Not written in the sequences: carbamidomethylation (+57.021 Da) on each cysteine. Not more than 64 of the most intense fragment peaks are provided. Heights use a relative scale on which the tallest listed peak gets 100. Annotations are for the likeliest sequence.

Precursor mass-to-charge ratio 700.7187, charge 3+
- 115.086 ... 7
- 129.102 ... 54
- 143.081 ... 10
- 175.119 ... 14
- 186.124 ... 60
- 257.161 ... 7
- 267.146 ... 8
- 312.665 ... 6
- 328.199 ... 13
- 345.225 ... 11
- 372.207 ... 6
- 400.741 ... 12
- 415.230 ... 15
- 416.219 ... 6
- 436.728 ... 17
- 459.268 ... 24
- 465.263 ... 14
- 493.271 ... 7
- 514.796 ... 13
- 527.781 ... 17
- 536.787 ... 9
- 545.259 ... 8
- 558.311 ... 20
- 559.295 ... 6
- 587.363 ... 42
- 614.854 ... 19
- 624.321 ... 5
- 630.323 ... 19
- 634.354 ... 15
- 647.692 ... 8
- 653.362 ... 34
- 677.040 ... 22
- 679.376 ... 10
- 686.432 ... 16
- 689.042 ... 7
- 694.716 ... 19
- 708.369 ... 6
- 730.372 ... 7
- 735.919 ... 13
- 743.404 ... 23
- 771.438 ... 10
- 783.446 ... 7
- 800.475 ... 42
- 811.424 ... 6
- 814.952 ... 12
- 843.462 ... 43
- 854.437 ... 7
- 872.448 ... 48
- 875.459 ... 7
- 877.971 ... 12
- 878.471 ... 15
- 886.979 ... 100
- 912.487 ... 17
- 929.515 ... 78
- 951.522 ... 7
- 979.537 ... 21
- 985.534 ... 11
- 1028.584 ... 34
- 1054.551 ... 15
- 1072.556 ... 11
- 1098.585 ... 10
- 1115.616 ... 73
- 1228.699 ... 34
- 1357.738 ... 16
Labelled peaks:
175.119 → y1
345.225 → y3
459.268 → y4
587.363 → y5
686.432 → y6
800.475 → y7
400.741 → y7^2+
929.515 → y8
465.263 → y8^2+
1028.584 → y9
514.796 → y9^2+
1115.616 → y10
558.311 → y10^2+
1228.699 → y11
614.854 → y11^2+
1357.738 → y12
679.376 → y12^2+
735.919 → y13^2+
771.438 → y14^2+
814.952 → y15^2+
843.462 → y16^2+
886.979 → y17^2+
634.354 → y18^3+
979.537 → y19^2+
653.362 → y19^3+
677.040 → y20^3+
143.081 → b2
328.199 → b4
415.230 → b5
630.323 → b8
743.404 → b9
372.207 → b9^2+
872.448 → b10
436.728 → b10^2+
985.534 → b11
493.271 → b11^2+
1072.556 → b12
536.787 → b12^2+
878.471 → b18^2+
783.446 → y7-NH3
912.487 → y8-NH3
1098.585 → y10-NH3
877.971 → y17-H2O^2+
854.437 → b10-H2O
1054.551 → b12-H2O
527.781 → b12-H2O^2+
115.086 → a2
694.716 → precursor-H2O^3+
186.124 → internal GK
257.161 → internal AGK
Candidate: AAGKSGSALELSVENVKNGIR (very high, 99%)
Mods: none
Molecular formula: C88H154N28O31
Calculated monoisotopic mass: 2099.1335 Da
Mass error: +0.4 ppm
Explained intensity: 89%
Cleavages seen: 19 of 20
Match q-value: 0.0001
Stretches of unproven order: G19-I20

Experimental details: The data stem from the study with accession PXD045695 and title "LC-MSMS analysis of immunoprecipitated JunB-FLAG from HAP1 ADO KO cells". organism=Homo sapiens. The sample: strain: HAP1; material: cells; genotype: ADO knockout, transfected with JUNB-FLAG plasmid; health: chronic myelogenous leukemia derived cell line; treatment: non-targeting control siRNA; dose: 25 nM siRNA; medium: IMDM; extract: JUNB-FLAG immunoprecipitation (Flag-Trap), Arg-C digest. Run on Orbitrap Eclipse, fragmented with HCD.